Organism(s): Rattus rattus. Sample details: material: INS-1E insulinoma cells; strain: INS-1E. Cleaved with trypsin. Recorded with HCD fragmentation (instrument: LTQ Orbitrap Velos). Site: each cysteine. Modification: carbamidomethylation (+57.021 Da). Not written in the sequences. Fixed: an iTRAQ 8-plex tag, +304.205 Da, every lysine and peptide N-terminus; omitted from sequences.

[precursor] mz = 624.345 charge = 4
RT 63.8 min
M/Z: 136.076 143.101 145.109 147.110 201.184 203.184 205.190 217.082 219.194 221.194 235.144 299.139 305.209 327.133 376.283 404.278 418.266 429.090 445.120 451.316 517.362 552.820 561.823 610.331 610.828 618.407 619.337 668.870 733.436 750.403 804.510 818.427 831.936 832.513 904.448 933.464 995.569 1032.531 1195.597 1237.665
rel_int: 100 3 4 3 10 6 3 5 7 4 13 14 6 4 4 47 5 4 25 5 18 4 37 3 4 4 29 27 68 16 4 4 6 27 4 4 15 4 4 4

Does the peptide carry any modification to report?
Nope.

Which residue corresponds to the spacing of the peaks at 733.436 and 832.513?
Subtraction gives 99.077, which matches the residue mass of valine (V) (99.068).

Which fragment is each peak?
ion	m/z
y1 +K	451.316
y4²⁺ +VER	418.266
y7²⁺ +GTE	561.823
y8 +D	1237.665
y8²⁺	619.337
y9²⁺ +V	668.870
y10²⁺ +Y	750.403
y11²⁺ +Y	831.936
b1 +V	404.278
b2 +I	517.362
b3 +T	618.407
b4 +D	733.436
b5 +V	832.513
b6 +Y	995.569
y7-H2O²⁺	552.820
y8-H2O²⁺	610.331
y8-NH3²⁺	610.828
a1	376.283
a5	804.510
int(TD)	217.082
int(YY-CO)	299.139
int(YY)	327.133
Imm-Y	136.076
intact tag	305.209

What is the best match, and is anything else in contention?
1. VITDVYYVDGTEVERK 99%

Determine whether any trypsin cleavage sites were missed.
1, located after R15.

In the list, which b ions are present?
b1, b2, b3, b4, b5 and b6.